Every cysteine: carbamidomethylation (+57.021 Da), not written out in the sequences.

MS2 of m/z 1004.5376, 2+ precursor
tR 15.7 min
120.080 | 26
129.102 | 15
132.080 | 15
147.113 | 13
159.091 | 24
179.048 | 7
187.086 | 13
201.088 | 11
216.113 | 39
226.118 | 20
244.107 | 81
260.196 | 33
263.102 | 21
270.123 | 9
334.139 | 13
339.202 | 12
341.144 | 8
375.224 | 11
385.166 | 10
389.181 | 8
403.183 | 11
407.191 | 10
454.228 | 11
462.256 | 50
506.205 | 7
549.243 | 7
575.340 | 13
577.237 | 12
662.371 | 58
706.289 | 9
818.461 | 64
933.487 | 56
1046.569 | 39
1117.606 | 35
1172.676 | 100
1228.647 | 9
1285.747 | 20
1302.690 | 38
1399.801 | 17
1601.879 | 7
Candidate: DKYMANLPFTLILANQR
How sure: fairly confident, 90%
Modifications: none | Molecular formula: C91H146N24O25S | Theoretical neutral mass: 2007.0612 Da | Precursor neutral mass: 2007.061 Da
Fragment matches: y10 1172.68 | y11 1285.75 | y12 1399.80 | y14 1601.88 | b3 407.19 | b2-18 226.12 | b3-18 389.18 | b6-17 706.29 | immonium F 120.08

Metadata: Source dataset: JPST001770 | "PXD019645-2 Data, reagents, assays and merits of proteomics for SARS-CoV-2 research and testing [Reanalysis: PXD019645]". enzyme=trypsin. Mass spectrometer used: Orbitrap Fusion Lumos.